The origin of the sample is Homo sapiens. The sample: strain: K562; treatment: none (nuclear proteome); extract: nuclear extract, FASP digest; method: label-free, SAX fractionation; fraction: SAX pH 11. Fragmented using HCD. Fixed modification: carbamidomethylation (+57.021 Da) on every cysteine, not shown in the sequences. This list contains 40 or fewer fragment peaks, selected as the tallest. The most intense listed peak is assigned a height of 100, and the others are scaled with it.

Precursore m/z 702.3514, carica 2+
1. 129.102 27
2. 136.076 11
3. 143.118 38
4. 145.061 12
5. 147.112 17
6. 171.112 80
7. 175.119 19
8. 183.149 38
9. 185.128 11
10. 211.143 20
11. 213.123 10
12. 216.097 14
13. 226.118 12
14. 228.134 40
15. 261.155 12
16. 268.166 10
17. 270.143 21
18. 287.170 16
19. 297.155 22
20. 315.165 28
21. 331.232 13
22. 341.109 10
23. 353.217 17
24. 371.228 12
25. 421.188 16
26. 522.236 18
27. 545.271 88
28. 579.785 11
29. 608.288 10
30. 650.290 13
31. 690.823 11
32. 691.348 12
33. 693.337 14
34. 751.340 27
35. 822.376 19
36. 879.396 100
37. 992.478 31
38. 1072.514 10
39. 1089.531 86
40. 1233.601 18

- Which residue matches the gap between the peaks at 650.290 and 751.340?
  Gap of 101.050 observed, consistent with residue mass 101.048 for threonine (T).

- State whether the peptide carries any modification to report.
  The answer is no.

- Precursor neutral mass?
  Multiplying (m/z − 1.00728) by 2 gives a neutral mass of 1402.688 Da.

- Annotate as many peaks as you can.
  147.112 y1 | 261.155 y2 | 421.188 y3 | 522.236 y4 | 650.290 y5 | 751.340 y6 | 822.376 y7 | 879.396 y8 | 992.478 y9 | 1089.531 y10 | 545.271 y10++ | 171.112 b2 | 228.134 b3 | 315.165 b4 | 129.102 y1-H2O | 1072.514 y10-NH3 | 579.785 y11-H2O++ | 608.288 y12-H2O++ | 297.155 b4-H2O | 143.118 a2 | 287.170 a4 | 693.337 precursor-H2O++ | 145.061 internal GS | 183.149 internal PL-CO | 211.143 internal PL | 216.097 internal AGS | 268.166 internal PLG

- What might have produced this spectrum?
  VAGSPLGATQTCNK, confident

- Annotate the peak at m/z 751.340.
  The ion y6 gives the peak at m/z 751.340; it corresponds to the last 6 residues (TQTCNK), charge 1+.

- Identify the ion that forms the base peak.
  The ion observed at m/z 879.396 is y8. It represents the last 8 residues (GATQTCNK), charge 1+.

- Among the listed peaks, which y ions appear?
  y1, y2, y3, y4, y5, y6, y7, y8, y9 and y10.

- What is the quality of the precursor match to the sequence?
  Theoretical m/z 702.3510; mass error +0.6 ppm.